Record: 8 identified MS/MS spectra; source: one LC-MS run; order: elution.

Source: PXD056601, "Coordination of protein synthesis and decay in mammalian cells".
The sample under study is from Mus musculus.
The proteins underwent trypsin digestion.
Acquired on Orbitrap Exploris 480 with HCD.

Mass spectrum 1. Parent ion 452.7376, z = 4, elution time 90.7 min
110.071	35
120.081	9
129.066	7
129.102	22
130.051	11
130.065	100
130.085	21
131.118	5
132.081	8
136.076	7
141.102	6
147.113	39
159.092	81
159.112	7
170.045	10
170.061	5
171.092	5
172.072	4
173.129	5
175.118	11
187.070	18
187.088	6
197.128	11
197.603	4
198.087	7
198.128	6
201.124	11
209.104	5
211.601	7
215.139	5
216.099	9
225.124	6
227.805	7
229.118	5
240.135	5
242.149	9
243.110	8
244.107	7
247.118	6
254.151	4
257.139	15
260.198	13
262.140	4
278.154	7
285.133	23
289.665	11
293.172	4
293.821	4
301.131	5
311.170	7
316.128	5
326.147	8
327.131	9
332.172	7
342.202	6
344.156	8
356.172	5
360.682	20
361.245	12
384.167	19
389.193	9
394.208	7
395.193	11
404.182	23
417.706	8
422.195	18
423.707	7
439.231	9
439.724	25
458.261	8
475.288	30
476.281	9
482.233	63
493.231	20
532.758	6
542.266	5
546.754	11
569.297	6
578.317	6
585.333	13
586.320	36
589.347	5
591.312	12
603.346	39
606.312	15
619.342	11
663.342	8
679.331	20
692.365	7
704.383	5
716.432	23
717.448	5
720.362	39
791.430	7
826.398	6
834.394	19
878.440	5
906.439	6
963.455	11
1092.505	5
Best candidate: HFHALGGWGELQNTIK
Match confidence: secure
Formula: C83H122N24O22 | Share of listed intensity explained: 61% | Observed mass: 1806.921 Da | Order not shown by the fragments: H1-F2
Labelled peaks: 110.07 -> immonium H, 120.08 -> immonium F, 129.10 -> y1-H2O, 130.09 -> y1-NH3, 147.11 -> y1, 159.09 -> immonium W, 187.07 -> internal GE, 197.13 -> internal TI-H2O, 198.09 -> internal NT-H2O, 209.10 -> internal HA, 211.60 -> b3 2+, 215.14 -> internal TI, 216.10 -> internal NT, 242.15 -> internal LQ, 243.11 -> internal QN, 244.11 -> internal GW, 247.12 -> b4 2+, 257.14 -> a2, 260.20 -> y2, 285.13 -> b2, 293.17 -> y5-H2O 2+, 301.13 -> internal GGW, 326.15 -> internal QNT-H2O, 332.17 -> b6 2+, 344.16 -> internal QNT, 356.17 -> internal FHA, 360.68 -> b7 2+, 361.25 -> y3, 404.18 -> b3-H2O, 422.20 -> b3, 458.26 -> y4-NH3, 475.29 -> y4, 482.23 -> b9 2+, 493.23 -> b4, 546.75 -> b10 2+, 578.32 -> a5, 585.33 -> y5-H2O, 586.32 -> y5-NH3, 603.35 -> y5, 606.31 -> b5, 663.34 -> b6, 692.37 -> a7, 716.43 -> y6, 720.36 -> b7, 878.44 -> a8, 906.44 -> b8, 963.46 -> b9, 1092.51 -> b10

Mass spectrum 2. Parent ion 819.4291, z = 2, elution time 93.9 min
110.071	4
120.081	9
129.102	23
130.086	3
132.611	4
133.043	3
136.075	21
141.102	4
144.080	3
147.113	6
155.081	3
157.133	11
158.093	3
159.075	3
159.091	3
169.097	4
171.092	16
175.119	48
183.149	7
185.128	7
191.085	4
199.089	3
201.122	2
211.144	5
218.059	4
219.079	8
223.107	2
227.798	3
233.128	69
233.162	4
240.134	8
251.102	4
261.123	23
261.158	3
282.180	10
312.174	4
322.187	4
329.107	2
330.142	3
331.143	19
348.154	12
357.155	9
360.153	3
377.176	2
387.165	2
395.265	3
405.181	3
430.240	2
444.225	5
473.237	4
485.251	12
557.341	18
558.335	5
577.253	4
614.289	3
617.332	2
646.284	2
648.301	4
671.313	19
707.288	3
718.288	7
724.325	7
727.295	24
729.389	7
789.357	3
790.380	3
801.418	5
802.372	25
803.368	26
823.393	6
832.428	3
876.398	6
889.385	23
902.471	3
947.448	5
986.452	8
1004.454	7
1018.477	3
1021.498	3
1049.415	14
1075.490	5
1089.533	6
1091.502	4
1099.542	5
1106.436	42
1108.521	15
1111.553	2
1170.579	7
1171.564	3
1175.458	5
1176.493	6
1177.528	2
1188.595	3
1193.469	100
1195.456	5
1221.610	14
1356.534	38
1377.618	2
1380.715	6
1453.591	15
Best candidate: EKPLALYVFSNNDK
Match confidence: probable
Formula: C75H116N18O23 | Share of listed intensity explained: 12% | Observed mass: 1636.844 Da | Order not shown by the fragments: E1-K2, P3-L4, S10-D13
Labelled peaks: 120.08 -> immonium F, 129.10 -> y1-H2O, 130.09 -> y1-NH3, 136.08 -> immonium Y, 147.11 -> y1, 240.13 -> b2-H2O, 577.25 -> y5, 724.33 -> y6, 823.39 -> y7, 986.45 -> y8, 1099.54 -> y9, 1170.58 -> y10, 1380.72 -> y12

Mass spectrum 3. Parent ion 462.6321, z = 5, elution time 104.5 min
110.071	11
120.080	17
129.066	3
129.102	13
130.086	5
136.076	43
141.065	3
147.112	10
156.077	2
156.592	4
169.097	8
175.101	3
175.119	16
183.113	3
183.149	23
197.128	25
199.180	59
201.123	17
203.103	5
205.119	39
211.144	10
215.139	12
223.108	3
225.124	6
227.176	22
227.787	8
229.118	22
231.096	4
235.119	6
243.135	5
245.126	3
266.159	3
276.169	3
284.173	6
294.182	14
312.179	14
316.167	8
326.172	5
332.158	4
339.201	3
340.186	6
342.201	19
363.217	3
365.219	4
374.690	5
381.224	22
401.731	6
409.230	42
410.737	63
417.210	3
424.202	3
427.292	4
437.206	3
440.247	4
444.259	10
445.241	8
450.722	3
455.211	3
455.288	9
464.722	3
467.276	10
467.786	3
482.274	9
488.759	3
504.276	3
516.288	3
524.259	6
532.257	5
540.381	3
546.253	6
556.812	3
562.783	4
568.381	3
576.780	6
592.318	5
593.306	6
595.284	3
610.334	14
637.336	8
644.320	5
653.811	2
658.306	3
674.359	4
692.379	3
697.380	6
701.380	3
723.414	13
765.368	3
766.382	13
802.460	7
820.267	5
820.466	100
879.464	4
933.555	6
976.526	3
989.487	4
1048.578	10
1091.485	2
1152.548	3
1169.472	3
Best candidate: ELTELFHHYYPIEIDPHR
Match confidence: secure
Formula: C108H153N27O30 | Share of listed intensity explained: 28% | Observed mass: 2308.124 Da | Order not shown by the fragments: E1-L2, T3-Y10
Labelled peaks: 110.07 -> immonium H, 120.08 -> immonium F, 136.08 -> immonium Y, 156.59 -> y2 2+, 175.12 -> y1, 205.12 -> y3 2+, 215.14 -> a2, 225.12 -> b2-H2O, 243.14 -> b2, 312.18 -> y2, 326.17 -> b3-H2O, 340.19 -> internal PIE, 374.69 -> y6-H2O 2+, 409.23 -> y3, 455.21 -> b4-H2O, 488.76 -> y8 2+, 524.26 -> y4, 576.78 -> b9-H2O 2+, 637.34 -> y5, 658.31 -> b10-H2O 2+, 766.38 -> y6, 879.46 -> y7, 976.53 -> y8, 989.49 -> b8-H2O, 1152.55 -> b9-H2O

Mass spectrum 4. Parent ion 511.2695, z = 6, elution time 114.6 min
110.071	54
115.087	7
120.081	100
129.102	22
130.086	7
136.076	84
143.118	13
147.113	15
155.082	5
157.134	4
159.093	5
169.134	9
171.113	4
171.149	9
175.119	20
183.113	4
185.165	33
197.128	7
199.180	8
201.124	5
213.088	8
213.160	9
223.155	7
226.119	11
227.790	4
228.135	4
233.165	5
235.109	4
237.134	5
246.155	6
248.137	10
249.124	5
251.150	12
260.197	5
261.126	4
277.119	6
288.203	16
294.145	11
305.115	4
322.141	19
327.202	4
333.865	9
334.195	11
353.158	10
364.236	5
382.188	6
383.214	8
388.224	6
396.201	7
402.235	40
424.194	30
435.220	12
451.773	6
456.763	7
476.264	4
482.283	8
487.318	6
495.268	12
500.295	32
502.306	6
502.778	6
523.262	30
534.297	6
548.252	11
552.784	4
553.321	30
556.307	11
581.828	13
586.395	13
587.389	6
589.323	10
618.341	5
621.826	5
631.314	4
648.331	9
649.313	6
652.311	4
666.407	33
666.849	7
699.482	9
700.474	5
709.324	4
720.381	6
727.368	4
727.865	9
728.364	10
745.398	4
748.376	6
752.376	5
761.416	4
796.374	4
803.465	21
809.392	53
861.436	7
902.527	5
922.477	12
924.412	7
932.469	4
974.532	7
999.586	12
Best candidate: SGAHAVPQILHMPDFEGLYPVHLAVHAR
Match confidence: secure
Formula: C140H212N40O36S | Share of listed intensity explained: 61% | Observed mass: 3061.573 Da | Order not shown by the fragments: S1-H4, P7-Q8, P13-D14, F15-L18
Labelled peaks: 110.07 -> immonium H, 120.08 -> immonium F, 136.08 -> immonium Y, 143.12 -> internal AV-CO, 169.13 -> internal VP-CO, 171.11 -> internal AV, 175.12 -> y1, 197.13 -> internal VP, 213.09 -> internal PD, 223.16 -> internal LH-CO, 226.12 -> internal PQ, 237.13 -> internal VH, 246.16 -> y2, 249.12 -> internal FE-CO, 251.15 -> internal LH, 261.13 -> internal YP, 277.12 -> internal FE, 333.87 -> y9 3+, 353.16 -> b4, 364.24 -> internal ILH, 382.19 -> internal LHM, 383.21 -> y3, 388.22 -> y10 3+, 396.20 -> a5, 402.24 -> y7 2+, 424.19 -> b5, 451.77 -> y8 2+, 482.28 -> y4, 495.27 -> a6, 500.30 -> y9 2+, 523.26 -> b6, 553.32 -> y5, 556.31 -> b11 2+, 581.83 -> y10 2+, 621.83 -> b12 2+, 666.41 -> y6, 720.38 -> a8, 727.87 -> b14 2+, 728.36 -> b14 2+ 13C, 748.38 -> b8, 803.47 -> y7, 902.53 -> y8, 974.53 -> b10, 999.59 -> y9

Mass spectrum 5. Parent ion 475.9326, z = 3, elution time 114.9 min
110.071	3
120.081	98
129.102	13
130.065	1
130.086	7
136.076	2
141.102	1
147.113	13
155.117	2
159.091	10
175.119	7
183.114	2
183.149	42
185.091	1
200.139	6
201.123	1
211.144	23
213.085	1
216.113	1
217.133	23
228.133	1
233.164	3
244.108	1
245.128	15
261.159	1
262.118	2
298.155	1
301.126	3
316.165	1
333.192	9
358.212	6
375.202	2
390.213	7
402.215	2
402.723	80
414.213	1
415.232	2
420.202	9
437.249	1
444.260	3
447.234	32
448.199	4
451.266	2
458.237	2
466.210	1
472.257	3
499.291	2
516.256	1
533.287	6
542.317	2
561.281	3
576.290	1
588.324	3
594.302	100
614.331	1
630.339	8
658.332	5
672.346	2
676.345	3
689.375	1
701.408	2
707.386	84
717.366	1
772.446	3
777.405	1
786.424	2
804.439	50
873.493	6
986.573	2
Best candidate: NIDPLTALHYLR
Match confidence: secure
Formula: C65H104N18O18 | Share of listed intensity explained: 6% | Observed mass: 1424.776 Da | Order not shown by the fragments: N1-I2, Y10-L11
Labelled peaks: 110.07 -> immonium H, 136.08 -> immonium Y, 175.12 -> y1, 200.14 -> a2, 228.13 -> b2, 437.25 -> y7 2+, 451.27 -> y3, 542.32 -> y9 2+, 561.28 -> b10-NH3 2+, 588.32 -> y4, 701.41 -> y5, 772.45 -> y6, 873.49 -> y7, 986.57 -> y8
Probable co-eluting peptide: FPLFGGWK, charge 2, m/z 476.26; its peaks: 147.11 -> y1, 245.13 -> b2, 333.19 -> y2, 358.21 -> b3, 390.21 -> y3, 447.23 -> y4, 594.30 -> y5, 707.39 -> y6, 804.44 -> y7

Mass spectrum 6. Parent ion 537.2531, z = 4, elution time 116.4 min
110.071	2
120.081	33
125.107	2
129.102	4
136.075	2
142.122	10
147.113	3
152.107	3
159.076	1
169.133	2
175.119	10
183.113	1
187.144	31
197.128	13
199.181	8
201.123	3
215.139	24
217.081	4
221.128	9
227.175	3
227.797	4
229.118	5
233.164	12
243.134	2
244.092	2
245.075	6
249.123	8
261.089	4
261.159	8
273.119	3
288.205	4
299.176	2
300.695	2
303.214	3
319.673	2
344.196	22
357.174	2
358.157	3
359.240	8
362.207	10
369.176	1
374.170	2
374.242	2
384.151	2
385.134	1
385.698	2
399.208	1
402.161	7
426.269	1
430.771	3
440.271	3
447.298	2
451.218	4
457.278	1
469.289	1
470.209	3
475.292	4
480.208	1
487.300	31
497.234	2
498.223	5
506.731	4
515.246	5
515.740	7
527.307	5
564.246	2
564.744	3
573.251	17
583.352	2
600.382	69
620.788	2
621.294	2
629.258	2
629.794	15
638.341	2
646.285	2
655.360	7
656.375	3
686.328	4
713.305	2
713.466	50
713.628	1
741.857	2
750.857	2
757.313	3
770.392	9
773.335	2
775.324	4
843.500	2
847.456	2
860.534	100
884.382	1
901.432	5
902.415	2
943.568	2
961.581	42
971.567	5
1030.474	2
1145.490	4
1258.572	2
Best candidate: TGNELMEILDEMDQSHRK
Match confidence: secure
Formula: C87H144N26O33S2 | Share of listed intensity explained: 20% | Observed mass: 2144.983 Da | Order not shown by the fragments: T1-G2
Labelled peaks: 110.07 -> immonium H, 129.10 -> y1-H2O, 147.11 -> y1, 159.08 -> b2, 273.12 -> b3, 303.21 -> y2, 319.67 -> y5-NH3 2+, 384.15 -> b4-H2O, 385.13 -> b4-NH3, 385.70 -> y6 2+, 402.16 -> b4, 440.27 -> y3, 451.22 -> y7 2+, 497.23 -> b5-H2O, 498.22 -> b5-NH3, 506.73 -> y8-H2O 2+, 515.25 -> b5, 515.74 -> y8 2+, 527.31 -> y4, 564.25 -> y9-H2O 2+, 564.74 -> y9-NH3 2+, 573.25 -> y9 2+, 620.79 -> y10-H2O 2+, 621.29 -> y10-H2O 2+ 13C, 629.26 -> b6-NH3, 629.79 -> y10 2+, 638.34 -> y5-NH3, 646.29 -> b6, 655.36 -> y5, 686.33 -> y11 2+, 741.86 -> y12-H2O 2+, 750.86 -> y12 2+, 757.31 -> b7-H2O, 770.39 -> y6, 775.32 -> b7, 901.43 -> y7, 1030.47 -> y8, 1145.49 -> y9, 1258.57 -> y10
Probable co-eluting peptide: ITFLLQAIR, charge 2, m/z 537.84; its peaks: 175.12 -> y1, 215.14 -> b2, 288.21 -> y2, 359.24 -> y3, 362.21 -> b3, 475.29 -> b4, 487.30 -> y4, 600.38 -> y5, 713.47 -> y6, 860.53 -> y7, 961.58 -> y8

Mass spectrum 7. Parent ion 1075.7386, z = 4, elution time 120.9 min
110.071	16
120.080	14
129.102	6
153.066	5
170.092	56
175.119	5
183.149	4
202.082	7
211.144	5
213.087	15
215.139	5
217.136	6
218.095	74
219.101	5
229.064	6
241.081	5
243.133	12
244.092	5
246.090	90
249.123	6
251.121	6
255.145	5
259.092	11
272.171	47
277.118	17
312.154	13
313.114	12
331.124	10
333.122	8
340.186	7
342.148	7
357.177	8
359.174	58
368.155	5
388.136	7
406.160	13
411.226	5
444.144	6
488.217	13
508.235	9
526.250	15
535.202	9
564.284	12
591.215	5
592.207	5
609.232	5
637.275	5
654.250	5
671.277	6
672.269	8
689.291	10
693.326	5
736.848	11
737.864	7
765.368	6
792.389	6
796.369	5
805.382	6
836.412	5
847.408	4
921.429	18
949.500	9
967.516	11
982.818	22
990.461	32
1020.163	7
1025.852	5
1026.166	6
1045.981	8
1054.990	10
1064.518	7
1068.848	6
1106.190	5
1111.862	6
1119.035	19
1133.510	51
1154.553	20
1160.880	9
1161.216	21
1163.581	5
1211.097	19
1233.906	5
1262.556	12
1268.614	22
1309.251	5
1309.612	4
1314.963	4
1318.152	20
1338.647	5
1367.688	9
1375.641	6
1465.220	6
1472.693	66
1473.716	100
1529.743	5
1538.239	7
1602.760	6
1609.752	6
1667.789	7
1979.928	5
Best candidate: NMIENSMFEEEPDVVDLAKEPC[Carbamidomethyl]LHPLEPDEVEYEPR
Match confidence: secure
Formula: C186H283N45O66S3 | Share of listed intensity explained: 84% | Observed mass: 4298.925 Da | Order not shown by the fragments: N1-M2, N5-S6, P12-D13, P21-L23, P28-D29, Y33-E34
Labelled peaks: 110.07 -> immonium H, 120.08 -> immonium F, 175.12 -> y1, 183.15 -> internal PL-CO, 202.08 -> internal NS, 211.14 -> internal PL, 213.09 -> internal PD, 215.14 -> internal IE-CO, 218.10 -> a2, 229.06 -> b2-NH3, 241.08 -> internal EE-H2O, 243.13 -> internal IE, 244.09 -> internal EN, 246.09 -> b2, 249.12 -> internal FE-CO, 255.15 -> y2-NH3, 259.09 -> internal EE, 272.17 -> y2, 277.12 -> internal FE, 312.15 -> internal PDV, 313.11 -> internal ENS-H2O, 331.12 -> internal ENS, 333.12 -> internal NSM, 340.19 -> internal PLE, 342.15 -> b3-NH3, 357.18 -> internal IEN, 359.17 -> b3, 388.14 -> internal EEE, 406.16 -> internal FEE, 411.23 -> internal PDVV, 488.22 -> b4, 508.24 -> internal PC[Carbamidomethyl]LH, 526.25 -> internal PDVVD, 535.20 -> internal FEEE, 564.28 -> y4, 671.28 -> b6-H2O, 672.27 -> b6-NH3, 689.29 -> b6, 693.33 -> y5, 736.85 -> y12 2+, 792.39 -> y6, 796.37 -> y13-H2O 2+, 805.38 -> y13 2+, 921.43 -> y7, 982.82 -> y25 3+, 990.46 -> y16 2+, 1045.98 -> y17-H2O 2+, 1054.99 -> y17 2+, 1068.85 -> y27 3+, 1111.86 -> y28 3+, 1119.04 -> y18 2+, 1133.51 -> y9, 1154.55 -> y19 2+, 1160.88 -> y29 3+, 1161.22 -> y29 3+ 13C, 1211.10 -> y20 2+, 1262.56 -> y10, 1268.61 -> y21 2+, 1309.61 -> y22-NH3 2+, 1318.15 -> y22 2+, 1367.69 -> y23 2+, 1375.64 -> y11, 1465.22 -> y25-NH3 2+, 1472.69 -> y12, 1473.72 -> y25 2+, 1529.74 -> y26-NH3 2+, 1538.24 -> y26 2+, 1602.76 -> y27 2+, 1609.75 -> y13, 1979.93 -> y16

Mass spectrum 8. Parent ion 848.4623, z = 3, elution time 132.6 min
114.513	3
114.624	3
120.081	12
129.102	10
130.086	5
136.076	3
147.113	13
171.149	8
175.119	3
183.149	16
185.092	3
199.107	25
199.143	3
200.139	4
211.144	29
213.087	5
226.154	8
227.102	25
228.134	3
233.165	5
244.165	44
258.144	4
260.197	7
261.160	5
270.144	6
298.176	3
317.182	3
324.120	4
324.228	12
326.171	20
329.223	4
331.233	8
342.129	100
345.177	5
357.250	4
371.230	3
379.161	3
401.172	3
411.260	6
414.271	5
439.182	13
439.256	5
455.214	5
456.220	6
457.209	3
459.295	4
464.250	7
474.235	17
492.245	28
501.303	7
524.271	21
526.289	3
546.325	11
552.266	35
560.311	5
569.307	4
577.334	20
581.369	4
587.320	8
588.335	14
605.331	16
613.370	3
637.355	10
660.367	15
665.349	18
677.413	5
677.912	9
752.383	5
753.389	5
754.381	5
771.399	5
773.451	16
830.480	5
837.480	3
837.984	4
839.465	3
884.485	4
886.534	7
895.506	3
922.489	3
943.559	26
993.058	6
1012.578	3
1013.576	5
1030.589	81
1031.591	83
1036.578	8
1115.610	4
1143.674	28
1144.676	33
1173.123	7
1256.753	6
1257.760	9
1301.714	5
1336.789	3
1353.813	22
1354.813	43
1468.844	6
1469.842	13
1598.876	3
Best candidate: VVDSASPVDLLLLELYLENERR
Match confidence: probable
Formula: C113H187N29O37 | Share of listed intensity explained: 4% | Observed mass: 2542.365 Da | Order not shown by the fragments: S4-A5, P7-D9, L10-R21
Labelled peaks: 136.08 -> immonium Y, 171.15 -> a2, 175.12 -> y1, 199.14 -> b2, 837.48 -> y13 2+, 837.98 -> y13 2+ 13C, 993.06 -> y16 2+, 1036.58 -> y17 2+, 1115.61 -> y19 2+, 1173.12 -> y20 2+